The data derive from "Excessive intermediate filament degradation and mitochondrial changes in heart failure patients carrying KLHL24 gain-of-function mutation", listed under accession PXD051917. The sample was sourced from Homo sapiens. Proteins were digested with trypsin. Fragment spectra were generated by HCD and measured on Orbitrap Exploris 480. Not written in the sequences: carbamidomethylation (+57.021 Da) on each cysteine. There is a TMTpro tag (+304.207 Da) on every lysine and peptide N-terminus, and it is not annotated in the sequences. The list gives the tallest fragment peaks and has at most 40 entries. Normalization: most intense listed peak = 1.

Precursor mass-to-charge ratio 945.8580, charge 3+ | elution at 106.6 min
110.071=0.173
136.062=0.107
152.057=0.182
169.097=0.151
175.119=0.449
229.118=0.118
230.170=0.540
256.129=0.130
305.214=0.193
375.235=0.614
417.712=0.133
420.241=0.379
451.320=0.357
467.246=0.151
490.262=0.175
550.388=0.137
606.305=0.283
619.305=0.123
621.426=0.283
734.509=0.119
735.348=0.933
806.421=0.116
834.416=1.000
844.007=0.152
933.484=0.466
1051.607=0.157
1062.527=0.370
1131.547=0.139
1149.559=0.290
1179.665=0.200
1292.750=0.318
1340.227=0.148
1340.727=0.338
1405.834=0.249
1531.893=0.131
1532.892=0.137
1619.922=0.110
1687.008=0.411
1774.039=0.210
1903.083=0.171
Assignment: DGEEVVESPALLLQKEDTVR
Match confidence: 99%
Modifications: only the fixed ones
Molecular formula: C111[13C]14H209N27[15N]4O42
Calculated mass: 2834.5522 Da
Error: -0.0 ppm
Explained intensity: 72%
Backbone bonds with an ion: 15 of 19
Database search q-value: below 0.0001
Observed mass: 2834.552 Da
Residues the ladder does not order: G2-E3, P9-L11, T18-V19
Fragment assignments:
* 169.097 = int. PA
* 175.119 = y1
* 229.118 = int. EV
* 256.129 = int. SPA
* 305.214 = intact tag
* 375.235 = y3
* 420.241 = b1
* 490.262 = y4
* 606.305 = b3
* 619.305 = y5
* 735.348 = b4
* 806.421 = a5
* 834.416 = b5
* 844.007 = y12++
* 933.484 = b6
* 1051.607 = y6
* 1062.527 = b7
* 1131.547 = b8-H2O
* 1149.559 = b8
* 1179.665 = y7
* 1292.750 = y8
* 1405.834 = y9
* 1687.008 = y12
* 1774.039 = y13
* 1903.083 = y14